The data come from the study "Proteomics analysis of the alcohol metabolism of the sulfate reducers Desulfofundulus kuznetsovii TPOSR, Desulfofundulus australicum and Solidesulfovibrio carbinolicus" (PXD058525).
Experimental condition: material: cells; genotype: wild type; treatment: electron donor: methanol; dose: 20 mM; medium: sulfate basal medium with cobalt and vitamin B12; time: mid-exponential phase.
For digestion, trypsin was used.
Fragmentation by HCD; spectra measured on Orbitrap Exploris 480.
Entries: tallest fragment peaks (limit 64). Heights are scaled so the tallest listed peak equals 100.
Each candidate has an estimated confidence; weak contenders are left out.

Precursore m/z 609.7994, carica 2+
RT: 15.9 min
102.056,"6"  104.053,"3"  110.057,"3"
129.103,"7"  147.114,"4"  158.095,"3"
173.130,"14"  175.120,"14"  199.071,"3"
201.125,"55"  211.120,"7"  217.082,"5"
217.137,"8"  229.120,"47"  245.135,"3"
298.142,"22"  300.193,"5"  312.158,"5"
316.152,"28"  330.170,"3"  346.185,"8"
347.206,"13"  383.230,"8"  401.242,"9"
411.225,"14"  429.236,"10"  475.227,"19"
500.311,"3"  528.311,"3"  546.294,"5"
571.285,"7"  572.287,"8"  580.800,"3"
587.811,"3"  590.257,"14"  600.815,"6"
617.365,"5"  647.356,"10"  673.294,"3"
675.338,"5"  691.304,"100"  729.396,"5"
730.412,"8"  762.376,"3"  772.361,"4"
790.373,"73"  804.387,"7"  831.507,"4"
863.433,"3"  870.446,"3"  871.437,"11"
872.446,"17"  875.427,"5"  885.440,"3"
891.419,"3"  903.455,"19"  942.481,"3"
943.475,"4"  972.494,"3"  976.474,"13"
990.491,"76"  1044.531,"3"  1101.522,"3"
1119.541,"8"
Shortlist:
- VESLVTDENGR (very likely, 90%)
Calculated monoisotopic mass: 1217.5888 Da | Error: -3.7 ppm | Explained intensity: 72% | Bonds covered: 9 of 10 | Neutral mass: 1217.584 Da | Order taken from the database: N9-G10
Peak identities: Imm-E (102.056) | y1-NH3 (158.095) | y1 (175.120) | int(ES-H2O) (199.071) | a2 (201.125) | int(ES) (217.082) | b2 (229.120) | b3-H2O (298.142) | int(SLV) (300.193) | int(ESL-H2O) (312.158) | b3 (316.152) | int(ESL) (330.170) | y3 (346.185) | a4 (401.242) | b4-H2O (411.225) | b4 (429.236) | y4 (475.227) | a5 (500.311) | b5 (528.311) | y5 (590.257) | y6-H2O (673.294) | y6 (691.304) | y7-H2O (772.361) | y7 (790.373) | y8-H2O (885.440) | y8 (903.455) | y9 (990.491) | y10-H2O (1101.522) | y10 (1119.541)